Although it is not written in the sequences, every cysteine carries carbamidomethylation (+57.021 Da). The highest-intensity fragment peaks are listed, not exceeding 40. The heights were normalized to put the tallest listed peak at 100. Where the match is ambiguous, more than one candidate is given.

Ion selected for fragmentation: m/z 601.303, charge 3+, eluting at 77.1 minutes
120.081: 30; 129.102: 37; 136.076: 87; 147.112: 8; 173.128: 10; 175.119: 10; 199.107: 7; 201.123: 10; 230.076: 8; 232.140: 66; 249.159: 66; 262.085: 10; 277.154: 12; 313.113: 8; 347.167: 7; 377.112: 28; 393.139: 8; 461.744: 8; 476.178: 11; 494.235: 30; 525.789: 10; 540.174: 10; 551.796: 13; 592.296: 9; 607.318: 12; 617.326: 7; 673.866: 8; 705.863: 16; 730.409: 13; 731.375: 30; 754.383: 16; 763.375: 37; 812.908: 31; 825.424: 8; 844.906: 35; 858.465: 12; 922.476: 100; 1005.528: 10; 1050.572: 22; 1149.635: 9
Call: IYDNM(+15.99)VKPAFIFDGR
Assignment confidence: 99%
Mods: oxidation on M5; Chemical formula: C83H124N20O23S; Share of listed intensity explained: 83%; Bond coverage: 13 of 14; Order taken from the database: N4-M5
Peak labels: 120.081: immonium F, 136.076: immonium Y, 175.119: y1, 230.076: internal DN, 232.140: y2, 249.159: a2, 262.085: internal NM(+15.99), 277.154: b2, 347.167: y3, 377.112: internal DNM(+15.99), 393.139: internal YDN, 461.744: y8^2+, 476.178: internal DNM(+15.99)V, 494.235: y4, 525.789: y9^2+, 540.174: internal YDNM(+15.99), 607.318: y5, 673.866: y12-CH4SO^2+, 705.863: y12^2+, 731.375: y13-CH4SO^2+, 754.383: y6, 763.375: y13^2+, 812.908: y14-CH4SO^2+, 825.424: y7, 844.906: y14^2+, 922.476: y8, 1050.572: y9, 1149.635: y10

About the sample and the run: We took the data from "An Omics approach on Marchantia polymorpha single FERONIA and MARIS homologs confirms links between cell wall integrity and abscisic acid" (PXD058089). Taxon: Marchantia polymorpha. The sample: run type: fraction series; material: thallus with rhizoids; pooled conditions: Tak-1, Tak-2, Mpfer-1, Mpmri-1; extract: strong cation exchange fractionation; fraction: SCX fraction 8. The peptides result from digestion with trypsin. Instrument = Q Exactive Plus; fragmentation = HCD.